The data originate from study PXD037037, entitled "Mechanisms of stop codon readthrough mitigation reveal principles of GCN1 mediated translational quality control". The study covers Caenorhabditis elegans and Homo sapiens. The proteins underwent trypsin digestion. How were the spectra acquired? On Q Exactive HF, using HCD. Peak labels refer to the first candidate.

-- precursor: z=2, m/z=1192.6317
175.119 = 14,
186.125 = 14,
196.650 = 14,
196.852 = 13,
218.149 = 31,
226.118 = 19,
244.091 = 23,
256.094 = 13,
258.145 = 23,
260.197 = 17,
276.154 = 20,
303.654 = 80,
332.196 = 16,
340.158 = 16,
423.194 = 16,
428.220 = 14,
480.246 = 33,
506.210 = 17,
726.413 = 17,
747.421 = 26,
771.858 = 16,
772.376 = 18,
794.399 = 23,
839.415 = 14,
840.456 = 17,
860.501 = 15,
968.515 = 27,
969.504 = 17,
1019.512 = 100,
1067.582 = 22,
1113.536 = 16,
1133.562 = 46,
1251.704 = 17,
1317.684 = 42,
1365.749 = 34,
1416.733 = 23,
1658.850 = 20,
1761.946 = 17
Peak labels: 218.149 y2 | 226.118 internal PQ | 244.091 internal GDA | 480.246 y4 | 726.413 b7 | 794.399 y7 | 840.456 b8 | 968.515 b9 | 1019.512 y9 | 1067.582 b10 | 1133.562 y10 | 1251.704 b12 | 1317.684 y12 | 1365.749 b13 | 1416.733 y13 | 1658.850 y15
Suggested sequence: LIGDAAK[Carbamidomethyl]NQVALNPQNTVFDAK
Confidence: 35%